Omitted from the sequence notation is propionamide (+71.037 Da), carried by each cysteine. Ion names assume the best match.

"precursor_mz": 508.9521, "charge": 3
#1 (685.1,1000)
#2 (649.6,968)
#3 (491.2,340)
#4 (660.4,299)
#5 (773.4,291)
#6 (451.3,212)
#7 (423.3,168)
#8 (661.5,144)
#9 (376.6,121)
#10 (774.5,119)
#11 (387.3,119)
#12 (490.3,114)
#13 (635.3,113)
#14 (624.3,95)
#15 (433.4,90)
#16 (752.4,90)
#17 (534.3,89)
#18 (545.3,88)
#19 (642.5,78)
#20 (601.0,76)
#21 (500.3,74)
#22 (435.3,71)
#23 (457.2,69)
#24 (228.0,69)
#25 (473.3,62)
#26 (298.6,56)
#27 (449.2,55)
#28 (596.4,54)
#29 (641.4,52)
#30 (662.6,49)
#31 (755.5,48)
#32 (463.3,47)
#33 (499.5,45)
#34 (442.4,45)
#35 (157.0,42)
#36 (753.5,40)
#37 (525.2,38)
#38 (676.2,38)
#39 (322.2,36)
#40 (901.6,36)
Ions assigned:
157.0 → b2
228.0 → b3
376.6 → b7++
387.3 → y7++
433.4 → b8++
442.4 → y8-H2O++
451.3 → y8++
457.2 → y4-NH3
491.2 → b9++
545.3 → y5
596.4 → a6
601.0 → y10++
624.3 → b6 or b12-H2O++
649.6 → y11++
660.4 → y6
661.5 → y6 M+1
685.1 → y12++
752.4 → b7
753.5 → b7 M+1
755.5 → y7-H2O
773.4 → y7
774.5 → y7 M+1
901.6 → y8
Candidates: {"GVAPWLQLDADVLK": "high, 99%"}
Molecular formula: C71H113N17O20; Mass error: -0.2 ppm; Intensity explained: 79%; Observed mass: 1523.834 Da

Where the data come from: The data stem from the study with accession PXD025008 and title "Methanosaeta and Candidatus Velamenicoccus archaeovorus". Conditions of this sample: run type: fraction series; organism: Methanosaeta and Candidatus Velamenicoccus archaeovorus (enrichment culture); material: cells; medium: methanogenic medium with limonene as carbon source; extract: 10 000 S pellet (10kS cells); fraction: gel slice 02. The digestion used trypsin. Instrument: LTQ Orbitrap Velos (fragmentation by CID). Fragment masses are of low resolution, good to about 0.5 m/z.